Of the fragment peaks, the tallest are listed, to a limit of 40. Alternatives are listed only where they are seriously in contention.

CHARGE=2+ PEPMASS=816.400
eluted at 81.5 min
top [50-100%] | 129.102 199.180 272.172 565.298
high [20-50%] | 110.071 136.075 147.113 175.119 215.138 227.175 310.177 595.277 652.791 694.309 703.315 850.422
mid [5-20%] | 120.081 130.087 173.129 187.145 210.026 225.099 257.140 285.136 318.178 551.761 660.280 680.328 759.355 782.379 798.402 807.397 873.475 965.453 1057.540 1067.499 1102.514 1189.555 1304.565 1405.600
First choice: LLTN(deam)SHDGLDGPTYK
Chance of being right: 99%
Could also be: none
Mods: deamidation on N4
Formula: C71H110N18O26
Protein: Proteasome activator complex subunit 3 (PSME3, P61289)
Organism: Homo sapiens
Neutral mass: 1630.785 Da
Fragment assignments: {"immonium H": 110.071, "y1-18": 129.102, "y1-17": 130.087, "immonium Y": 136.075, "y1": 147.113, "int. LT-28": 187.145, "a2": 199.180, "int. LT": 215.138, "int. SH": 225.099, "b2": 227.175, "y2": 310.177, "y10(2+)": 551.761, "y5": 565.298, "y11(2+)": 595.277, "y12(2+)": 652.791, "y6": 680.328, "y13-18(2+)": 694.309, "y13(2+)": 703.315, "prec-18(2+)": 807.397, "y8": 850.422, "y9": 965.453, "b10": 1067.499, "y10": 1102.514, "y11": 1189.555, "y12": 1304.565}

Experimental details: The sample is from Homo sapiens. Conditions of this sample: strain: primary erythroid progenitor (CFU-E) cells; material: whole cell lysate; clinical group: healthy donor; treatment: unstimulated, growth factor deprived; method: label-free LC-MS/MS, Q Exactive. Precursor fragmentation: HCD.